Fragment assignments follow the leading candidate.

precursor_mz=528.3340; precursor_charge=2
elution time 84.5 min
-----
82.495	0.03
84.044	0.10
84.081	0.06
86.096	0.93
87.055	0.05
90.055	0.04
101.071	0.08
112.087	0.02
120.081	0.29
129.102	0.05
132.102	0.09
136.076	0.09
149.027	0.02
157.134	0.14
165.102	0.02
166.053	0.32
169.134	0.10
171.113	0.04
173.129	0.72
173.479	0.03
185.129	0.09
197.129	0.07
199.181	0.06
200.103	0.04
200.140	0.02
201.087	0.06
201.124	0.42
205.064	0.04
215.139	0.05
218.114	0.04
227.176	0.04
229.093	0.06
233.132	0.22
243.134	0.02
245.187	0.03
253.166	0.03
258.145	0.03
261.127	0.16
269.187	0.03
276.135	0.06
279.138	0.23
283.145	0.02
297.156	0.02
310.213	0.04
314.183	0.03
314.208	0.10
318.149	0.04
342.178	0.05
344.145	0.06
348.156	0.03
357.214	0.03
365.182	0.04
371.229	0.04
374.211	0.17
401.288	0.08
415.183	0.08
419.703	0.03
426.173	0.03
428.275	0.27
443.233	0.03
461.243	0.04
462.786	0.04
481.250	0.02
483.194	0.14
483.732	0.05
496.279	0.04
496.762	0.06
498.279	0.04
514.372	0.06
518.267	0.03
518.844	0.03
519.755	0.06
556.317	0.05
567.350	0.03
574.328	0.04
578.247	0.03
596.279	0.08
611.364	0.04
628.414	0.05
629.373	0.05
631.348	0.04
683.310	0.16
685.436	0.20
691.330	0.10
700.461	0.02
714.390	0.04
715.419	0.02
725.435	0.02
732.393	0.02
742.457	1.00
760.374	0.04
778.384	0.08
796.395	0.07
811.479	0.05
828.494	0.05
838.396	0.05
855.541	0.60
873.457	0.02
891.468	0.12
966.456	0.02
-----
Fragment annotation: 132.102 y1, 245.187 y2, 401.288 y3, 514.372 y4, 628.414 y5, 685.436 y6, 742.457 y7, 855.541 y8, 428.275 y8 2+, 201.124 b2, 314.208 b3, 371.229 b4, 811.479 b8, 462.786 b9 2+, 227.176 y2-H2O, 725.435 y7-NH3, 173.129 a2, 171.113 LG internal, 229.093 GGN internal, 342.178 LGGN internal, 86.096 Imm-L/I, 87.055 Imm-N, 112.087 Imm-R-NH3
Top candidate: SLLGGNIRLL 0.99
PTMs: none | Molecular formula: C47H86N14O13 | Precursor mass error: +3.4 ppm | Intensity explained: 50% | Backbone bonds with an ion: 8 of 9 | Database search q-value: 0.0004 | Neutral mass: 1054.653 Da

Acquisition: Species of origin: Homo sapiens. Sample details: run type: fraction series; strain: SK-N-MC expressing HLA-A*02:01; material: cells; health: Ewing sarcoma; treatment: interferon gamma; dose: 100 IU/mL; time: 24 h; extract: HLA class I peptides (bb7.2 immunoprecipitation); fraction: 3. The peptides were not produced by a protease digestion step. The instrument was Orbitrap Fusion, and the fragmentation method was HCD.